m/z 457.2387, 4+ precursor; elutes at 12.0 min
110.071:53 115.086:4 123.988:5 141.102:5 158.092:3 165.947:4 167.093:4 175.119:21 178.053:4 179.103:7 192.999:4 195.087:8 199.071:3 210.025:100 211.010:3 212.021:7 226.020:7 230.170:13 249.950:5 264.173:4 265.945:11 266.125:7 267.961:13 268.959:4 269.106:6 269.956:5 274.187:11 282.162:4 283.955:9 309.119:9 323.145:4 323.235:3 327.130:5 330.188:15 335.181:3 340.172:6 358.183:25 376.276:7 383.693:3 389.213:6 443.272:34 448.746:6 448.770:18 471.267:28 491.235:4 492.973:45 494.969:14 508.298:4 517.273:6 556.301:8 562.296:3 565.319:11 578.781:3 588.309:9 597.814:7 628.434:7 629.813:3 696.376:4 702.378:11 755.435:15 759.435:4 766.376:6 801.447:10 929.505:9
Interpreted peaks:
  110.071 imm H
  443.272 a5
  471.267 b5
  358.183 b4
  175.119 y1
  330.188 a4
  565.319 y5-CH4SO
  702.378 y6-CH4SO
  801.447 y7-CH4SO
  929.505 y8-CH4SO
  266.125 int AGH
  597.814 y11-CH4SO(2+)
  766.376 y6
  340.172 b4-H2O
  508.298 y4-CH4SO
  323.145 int GHQ
  696.376 b8
  491.235 int PAGHQ
  629.813 y11(2+)
  158.092 y1-NH3
  383.693 y6(2+)
Best hit: RGGSLPAGHQVHGHM(+15.99)LR, possible; or RGGSLPAGHQVH(+15.99)GHMLR, unlikely
The peaks do not settle the modification site.
Measured neutral mass: 1824.926 Da

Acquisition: The sample material stems from Mus musculus. Conditions of this sample: strain: C57BL/6N; sex: male and female mixed in TMT set. The digestion used trypsin. Instrument: Orbitrap Exploris 240 (fragmentation by HCD).